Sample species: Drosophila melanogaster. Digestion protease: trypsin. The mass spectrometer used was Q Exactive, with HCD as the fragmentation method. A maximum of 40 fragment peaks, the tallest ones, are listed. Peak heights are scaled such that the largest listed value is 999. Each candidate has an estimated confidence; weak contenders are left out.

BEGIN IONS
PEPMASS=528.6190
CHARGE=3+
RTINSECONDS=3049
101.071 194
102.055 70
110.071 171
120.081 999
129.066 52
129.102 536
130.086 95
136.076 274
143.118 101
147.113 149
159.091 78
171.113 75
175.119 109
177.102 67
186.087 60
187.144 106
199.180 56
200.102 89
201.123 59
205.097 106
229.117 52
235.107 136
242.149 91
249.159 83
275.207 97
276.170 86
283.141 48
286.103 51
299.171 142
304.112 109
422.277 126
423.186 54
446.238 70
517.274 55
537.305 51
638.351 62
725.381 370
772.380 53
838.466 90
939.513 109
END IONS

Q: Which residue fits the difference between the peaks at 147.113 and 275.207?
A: It works out to 128.094, which fits lysine (K) (residue mass 128.095).

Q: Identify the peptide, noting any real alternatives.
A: FGIQAQTISTDFKK [very high]

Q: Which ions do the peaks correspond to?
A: 101.071 is immonium Q | 120.081 is immonium F | 129.102 is y1-H2O | 130.086 is y1-NH3 | 143.118 is GI-CO internal | 147.113 is y1 | 171.113 is GI internal | 177.102 is a2 | 200.102 is QA internal | 201.123 is IS internal | 205.097 is b2 | 242.149 is IQ internal | 275.207 is y2 | 276.170 is FK internal | 286.103 is STD-H2O internal | 299.171 is GIQ internal | 304.112 is STD internal | 422.277 is y3 | 446.238 is b4 | 517.274 is b5 | 537.305 is y4 | 638.351 is y5 | 725.381 is y6 | 838.466 is y7 | 939.513 is y8

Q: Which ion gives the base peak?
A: At m/z 120.081 the ion is immonium F, which denotes the immonium ion of phenylalanine.

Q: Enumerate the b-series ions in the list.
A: b2, b4 and b5.

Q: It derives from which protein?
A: Proteasome subunit beta type-3 (Prosbeta3, Q9XYN7), residues 28 to 41.

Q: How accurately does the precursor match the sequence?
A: The computed m/z is 528.6191; the error is therefore -0.2 ppm.